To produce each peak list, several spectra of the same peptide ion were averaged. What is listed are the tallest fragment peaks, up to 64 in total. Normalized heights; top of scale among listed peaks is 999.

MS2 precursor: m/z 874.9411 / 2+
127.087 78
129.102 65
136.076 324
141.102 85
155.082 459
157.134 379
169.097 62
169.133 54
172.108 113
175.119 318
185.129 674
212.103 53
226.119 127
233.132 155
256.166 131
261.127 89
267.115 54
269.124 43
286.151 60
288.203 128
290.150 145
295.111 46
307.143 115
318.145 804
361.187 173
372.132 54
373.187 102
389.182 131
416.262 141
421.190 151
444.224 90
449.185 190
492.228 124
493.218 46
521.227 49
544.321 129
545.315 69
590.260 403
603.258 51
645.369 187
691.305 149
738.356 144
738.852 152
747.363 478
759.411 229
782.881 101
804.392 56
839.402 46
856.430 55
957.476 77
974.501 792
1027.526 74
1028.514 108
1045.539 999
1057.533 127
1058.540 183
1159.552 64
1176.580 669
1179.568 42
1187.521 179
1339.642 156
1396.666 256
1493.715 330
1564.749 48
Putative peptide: AIAPGYMATNNTQQLR (confident)
PTMs: none | Elemental formula: C74H121N23O24S | Theoretical neutral mass: 1747.8676 Da | Share of listed intensity explained: 76% | Cleavages seen: 13 of 15 | From protein: 2-dehydro-3-deoxy-D-gluconate 5-dehydrogenase (kduD, P37769) | Location: 185-200
Assigned peaks:
127.087 78 int(PG-CO)
129.102 65 ?
136.076 324 Y immonium
141.102 85 int(AP-CO)
155.082 459 int(PG)
157.134 379 a2
169.097 62 int(AP)
169.133 54 ?
172.108 113 ?
175.119 318 y1
185.129 674 b2
212.103 53 ?
226.119 127 int(APG)
233.132 155 ?
256.166 131 b3
261.127 89 ?
267.115 54 int(YM-CO)
269.124 43 ?
286.151 60 ?
288.203 128 y2
290.150 145 ?
295.111 46 int(YM)
307.143 115 ?
318.145 804 int(PGY)
361.187 173 ?
372.132 54 ?
373.187 102 ?
389.182 131 int(APGY)
416.262 141 y3
421.190 151 ?
444.224 90 ?
449.185 190 int(PGYM)
492.228 124 ?
493.218 46 ?
521.227 49 ?
544.321 129 y4
545.315 69 y4+i
590.260 403 ?
603.258 51 ?
645.369 187 y5
691.305 149 ?
738.356 144 y13-H2O(2+)
738.852 152 y13-NH3(2+)
747.363 478 y13(2+)
759.411 229 y6
782.881 101 y14(2+)
804.392 56 ?
839.402 46 ?
856.430 55 y7-NH3
957.476 77 y8-NH3
974.501 792 y8
1027.526 74 y9-H2O
1028.514 108 y9-NH3
1045.539 999 y9
1057.533 127 ?
1058.540 183 ?
1159.552 64 y10-NH3
1176.580 669 y10
1179.568 42 ?
1187.521 179 ?
1339.642 156 y11
1396.666 256 y12
1493.715 330 y13
1564.749 48 y14

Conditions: Organism of origin: Escherichia coli. Fragmentation was carried out by HCD.